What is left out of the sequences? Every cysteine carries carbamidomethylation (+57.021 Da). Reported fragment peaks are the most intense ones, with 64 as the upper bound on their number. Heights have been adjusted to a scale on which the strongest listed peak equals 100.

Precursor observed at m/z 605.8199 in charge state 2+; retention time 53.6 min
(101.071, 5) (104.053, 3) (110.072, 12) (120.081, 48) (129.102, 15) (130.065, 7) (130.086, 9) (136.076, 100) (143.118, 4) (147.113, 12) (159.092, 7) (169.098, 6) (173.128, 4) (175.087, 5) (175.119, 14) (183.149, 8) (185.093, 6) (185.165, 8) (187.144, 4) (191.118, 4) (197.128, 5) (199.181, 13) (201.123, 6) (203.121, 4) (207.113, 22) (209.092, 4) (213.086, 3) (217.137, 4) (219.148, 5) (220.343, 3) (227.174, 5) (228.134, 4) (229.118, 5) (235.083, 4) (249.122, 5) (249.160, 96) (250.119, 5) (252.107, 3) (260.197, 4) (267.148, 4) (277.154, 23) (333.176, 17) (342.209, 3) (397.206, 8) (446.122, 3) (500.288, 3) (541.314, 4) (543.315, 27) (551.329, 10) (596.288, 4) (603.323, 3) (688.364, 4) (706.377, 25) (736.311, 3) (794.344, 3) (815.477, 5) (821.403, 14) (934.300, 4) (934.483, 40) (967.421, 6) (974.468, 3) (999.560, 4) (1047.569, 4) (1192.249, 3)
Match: YILDYPLGEK
Estimated confidence: confident, 99%
Theoretical neutral mass: 1209.6281 Da | Precursor mass error: -2.4 ppm | Explained intensity: 60% | From protein: Small subunit processome component 20 homolog (Utp20, Q5XG71) | Protein's organism: Mus musculus | Precursor neutral mass: 1209.625 Da | Residues the ladder does not order: P6-L7, G8-E9
Fragment matches: {"129.102": "y1-H2O", "130.086": "y1-NH3", "136.076": "immonium Y", "147.113": "y1", "199.181": "internal IL-CO", "201.123": "internal LD-CO", "227.174": "internal IL", "229.118": "internal LD", "249.160": "a2", "277.154": "b2", "333.176": "y3", "397.206": "internal PLGE", "543.315": "y5", "688.364": "y6-H2O", "706.377": "y6", "821.403": "y7", "934.483": "y8", "1047.569": "y9"}

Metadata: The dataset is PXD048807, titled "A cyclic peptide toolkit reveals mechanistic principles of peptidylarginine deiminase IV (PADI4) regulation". The material is from Mus musculus. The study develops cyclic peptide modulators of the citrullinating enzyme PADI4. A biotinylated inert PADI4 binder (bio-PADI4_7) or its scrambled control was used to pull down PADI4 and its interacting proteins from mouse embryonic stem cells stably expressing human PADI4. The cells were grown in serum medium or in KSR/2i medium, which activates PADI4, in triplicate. Sample details: strain: E14 mouse embryonic stem cells; material: cell lysate; genotype: stable expression of human PADI4; extract: cyclic peptide pull-down. The protease used was trypsin. The spectra come from Q Exactive, and fragmentation was by HCD.